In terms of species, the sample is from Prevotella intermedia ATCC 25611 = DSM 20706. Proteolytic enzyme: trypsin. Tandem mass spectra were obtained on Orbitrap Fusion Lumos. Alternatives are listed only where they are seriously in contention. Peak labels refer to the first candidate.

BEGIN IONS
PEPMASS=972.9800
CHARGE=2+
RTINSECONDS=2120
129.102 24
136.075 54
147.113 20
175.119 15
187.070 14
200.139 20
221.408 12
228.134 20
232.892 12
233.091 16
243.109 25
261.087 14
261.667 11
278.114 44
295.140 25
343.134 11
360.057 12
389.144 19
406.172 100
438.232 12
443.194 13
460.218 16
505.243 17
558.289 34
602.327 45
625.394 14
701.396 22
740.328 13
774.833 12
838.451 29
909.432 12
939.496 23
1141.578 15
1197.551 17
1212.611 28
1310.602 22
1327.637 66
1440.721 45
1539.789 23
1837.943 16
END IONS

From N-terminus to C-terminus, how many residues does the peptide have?
The peptide is 16 residues long.

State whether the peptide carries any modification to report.
Yes. To be listed: oxidation on W8.

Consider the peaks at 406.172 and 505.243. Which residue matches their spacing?
Delta = 99.071; match: valine (V) (residue mass 99.068).

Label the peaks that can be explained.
{"y1 +K": 147.11, "y5": 602.33, "y6 +V": 701.40, "y7 +H": 838.45, "y8 +T": 939.50, "y9 +W[+15.9949]": 1141.58, "y10 +A": 1212.61, "y11 +D": 1327.64, "y12 +I": 1440.72, "y13 +V": 1539.79, "b2 +YN": 278.11, "b3 +Q": 406.17, "b4 +V": 505.24, "y1-H2O": 129.10, "y11-NH3": 1310.60, "b2-NH3": 261.09, "b3-NH3": 389.14, "int DA": 187.07, "int QV-CO": 200.14, "int QV": 228.13, "int NQ": 243.11, "int NNN": 343.13, "imm Y": 136.08}

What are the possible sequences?
YNQVIDAW[+15.9949]THVNNNLK (90%)

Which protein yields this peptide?
DNA-directed RNA polymerase subunit beta' (rpoC, A0A2G9IHY2), residues 695 to 710.